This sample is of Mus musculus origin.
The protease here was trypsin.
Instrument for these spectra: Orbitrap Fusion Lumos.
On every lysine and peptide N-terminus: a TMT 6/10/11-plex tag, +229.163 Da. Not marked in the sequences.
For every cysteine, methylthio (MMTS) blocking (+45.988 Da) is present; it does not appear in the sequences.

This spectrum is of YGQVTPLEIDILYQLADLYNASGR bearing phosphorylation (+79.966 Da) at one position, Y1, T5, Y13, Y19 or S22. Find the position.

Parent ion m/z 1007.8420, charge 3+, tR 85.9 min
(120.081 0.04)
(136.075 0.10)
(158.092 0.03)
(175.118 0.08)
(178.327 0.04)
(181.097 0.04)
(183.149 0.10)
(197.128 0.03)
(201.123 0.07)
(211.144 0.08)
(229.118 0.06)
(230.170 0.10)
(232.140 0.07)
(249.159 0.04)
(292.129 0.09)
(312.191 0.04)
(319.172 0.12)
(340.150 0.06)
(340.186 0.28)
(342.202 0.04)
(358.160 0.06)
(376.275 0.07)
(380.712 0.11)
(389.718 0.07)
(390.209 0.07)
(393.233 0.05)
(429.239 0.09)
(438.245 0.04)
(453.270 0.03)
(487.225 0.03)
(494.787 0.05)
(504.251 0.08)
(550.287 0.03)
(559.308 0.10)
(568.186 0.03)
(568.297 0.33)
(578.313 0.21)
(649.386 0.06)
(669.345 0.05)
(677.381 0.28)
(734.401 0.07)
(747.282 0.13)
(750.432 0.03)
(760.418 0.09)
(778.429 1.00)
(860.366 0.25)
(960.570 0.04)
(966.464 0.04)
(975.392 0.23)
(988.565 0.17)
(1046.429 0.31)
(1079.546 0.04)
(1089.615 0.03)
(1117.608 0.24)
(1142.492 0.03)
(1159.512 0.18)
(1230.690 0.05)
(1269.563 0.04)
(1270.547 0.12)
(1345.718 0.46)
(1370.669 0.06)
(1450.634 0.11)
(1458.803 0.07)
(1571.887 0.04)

The peptide is YGQVTPLEIDILYQLADLY(+79.97)NASGR, with the modification on Y19. Y19 fits y3 at 319.172, y4 at 390.209 and y5 at 504.251; the alternative, S22, fails to. Supporting ion data: y7 at 860.366, y8 at 975.392 and y9 at 1046.429. Fit: Y19, not Y13. The site that agrees with b5 at 778.429, y9 at 1046.429 and b10 at 1345.718 is Y19 and not T5.

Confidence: 99%
Identified fragments: 778.43 [b5], 1345.72 [b10], 568.30 [internal PLEID], 1046.43 [y9], 340.19 [internal PLE], 677.38 [b4], 860.37 [y7], 1117.61 [b8], 975.39 [y8], 578.31 [b3], 1159.51 [y10], 988.57 [b7], 747.28 [y6], 1270.55 [y11-NH3], 319.17 [y3], 1450.63 [y12], 230.17 [intact tag], 136.08 [immonium Y], 183.15 [internal PL-CO], 760.42 [b5-H2O], 292.13 [internal YQ], 504.25 [y5], 211.14 [internal PL], 175.12 [y1], 390.21 [y4], 1458.80 [b11], 201.12 [internal VT], 232.14 [y2], 229.12 [internal ID], 340.15 [internal EID-H2O], 649.39 [a4], 358.16 [internal EID], 393.23 [b1], 1230.69 [b9], 1269.56 [y11-H2O], 1571.89 [b12], 342.20 [internal IDI], 312.19 [internal TPL], 960.57 [a7], 158.09 [y1-NH3], 1089.62 [a8], 750.43 [a5], 453.27 [internal PLEI], 487.23 [y5-NH3], 1142.49 [y10-NH3]